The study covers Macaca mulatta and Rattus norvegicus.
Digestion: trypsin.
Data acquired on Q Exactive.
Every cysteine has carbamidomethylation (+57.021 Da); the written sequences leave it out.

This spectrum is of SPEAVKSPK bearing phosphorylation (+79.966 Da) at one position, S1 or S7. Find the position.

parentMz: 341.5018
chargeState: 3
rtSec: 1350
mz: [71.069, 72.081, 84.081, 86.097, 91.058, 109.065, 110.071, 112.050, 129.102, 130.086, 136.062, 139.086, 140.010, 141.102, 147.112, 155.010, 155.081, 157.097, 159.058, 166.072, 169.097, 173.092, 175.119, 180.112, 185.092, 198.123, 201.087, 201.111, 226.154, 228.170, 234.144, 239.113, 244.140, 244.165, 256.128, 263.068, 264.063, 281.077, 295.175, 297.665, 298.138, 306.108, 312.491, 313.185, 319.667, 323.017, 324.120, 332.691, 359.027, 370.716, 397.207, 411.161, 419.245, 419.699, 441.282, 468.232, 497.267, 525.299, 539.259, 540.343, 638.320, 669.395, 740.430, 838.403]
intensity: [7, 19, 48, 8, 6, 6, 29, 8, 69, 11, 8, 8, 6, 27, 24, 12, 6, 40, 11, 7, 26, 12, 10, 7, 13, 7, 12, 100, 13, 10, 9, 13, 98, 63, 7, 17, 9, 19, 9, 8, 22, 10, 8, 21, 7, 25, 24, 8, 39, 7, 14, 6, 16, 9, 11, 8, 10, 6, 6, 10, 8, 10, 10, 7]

A fit to b2 at 185.092, y8^2+ at 468.232 and y5 at 638.320 is obtained with S7 and not with S1. It sits on S7: SPEAVKS[Phospho]PK.

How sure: confident
Labelled peaks: immonium V = 72.081; immonium K-NH3 = 84.081; y1-H2O = 129.102; y1-NH3 = 130.086; y1 = 147.112; a2 = 157.097; b2 = 185.092; y2-H2O = 226.154; y2 = 244.165; b6-H2O^2+ = 297.665; int. PEA = 298.138; y8^3+ = 312.491; y3-H3PO4 = 313.185; y5^2+ = 319.667; y7-H3PO4^2+ = 370.716; int. PEAV = 397.207; y3 = 411.161; y8-H3PO4^2+ = 419.245; y4-H3PO4 = 441.282; y8^2+ = 468.232; int. PEAVK = 525.299; y4 = 539.259; y5-H3PO4 = 540.343; y5 = 638.320; y7-H3PO4 = 740.430; y7 = 838.403